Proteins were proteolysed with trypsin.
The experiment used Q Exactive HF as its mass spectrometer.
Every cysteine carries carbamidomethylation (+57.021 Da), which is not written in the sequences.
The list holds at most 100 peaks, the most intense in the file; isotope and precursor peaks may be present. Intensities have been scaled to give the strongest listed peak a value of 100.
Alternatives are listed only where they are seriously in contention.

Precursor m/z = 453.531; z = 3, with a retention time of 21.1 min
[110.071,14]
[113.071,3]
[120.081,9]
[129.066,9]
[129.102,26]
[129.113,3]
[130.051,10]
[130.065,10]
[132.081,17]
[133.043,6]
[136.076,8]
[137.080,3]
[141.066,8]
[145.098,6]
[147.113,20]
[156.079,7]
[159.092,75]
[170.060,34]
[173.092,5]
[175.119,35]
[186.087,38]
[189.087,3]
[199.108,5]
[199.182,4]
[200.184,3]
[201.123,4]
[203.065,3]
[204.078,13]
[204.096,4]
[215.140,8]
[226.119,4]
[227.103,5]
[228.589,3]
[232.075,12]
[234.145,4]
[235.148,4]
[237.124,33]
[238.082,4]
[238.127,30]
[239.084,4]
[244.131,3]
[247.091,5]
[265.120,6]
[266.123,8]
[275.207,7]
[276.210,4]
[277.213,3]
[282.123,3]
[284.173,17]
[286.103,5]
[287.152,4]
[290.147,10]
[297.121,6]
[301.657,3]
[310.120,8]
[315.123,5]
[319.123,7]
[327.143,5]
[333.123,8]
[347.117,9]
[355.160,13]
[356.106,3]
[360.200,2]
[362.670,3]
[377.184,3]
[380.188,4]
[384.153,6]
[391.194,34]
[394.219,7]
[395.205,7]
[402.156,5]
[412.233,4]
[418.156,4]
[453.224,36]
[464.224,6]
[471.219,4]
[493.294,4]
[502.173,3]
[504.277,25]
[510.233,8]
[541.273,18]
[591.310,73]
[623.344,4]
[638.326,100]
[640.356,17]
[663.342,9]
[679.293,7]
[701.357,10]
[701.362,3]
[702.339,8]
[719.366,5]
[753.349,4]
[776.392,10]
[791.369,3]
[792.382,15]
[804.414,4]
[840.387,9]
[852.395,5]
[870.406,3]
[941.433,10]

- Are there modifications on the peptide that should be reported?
  No reportable modification.

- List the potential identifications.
  - WCATSDPEQHK (near certain)

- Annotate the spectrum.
  y5 638.33 | imm(W) 159.09 | y1-H2O 129.10 | y1 147.11 | y4 541.27 | y2 284.17 | imm(H) 110.07 | int(PEQ) 355.16 | y8 941.43 | b2 347.12 | y7 840.39 | int(CAT) 333.12 | y3-H2O 394.22 | y3-NH3 395.21 | a2 319.12 | imm(C(cam)) 133.04 | y3 412.23 | y6 753.35 | y8²⁺ 471.22 | b3 418.16 | y6²⁺ 377.18

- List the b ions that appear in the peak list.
  b2 and b3.

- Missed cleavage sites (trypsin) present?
  Missed sites: 0.

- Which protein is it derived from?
  Melanotransferrin (MELTF, P08582), residues 25 to 35.

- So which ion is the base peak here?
  At m/z 638.326 the ion is y5, which denotes the last 5 residues (PEQHK), charge 1+.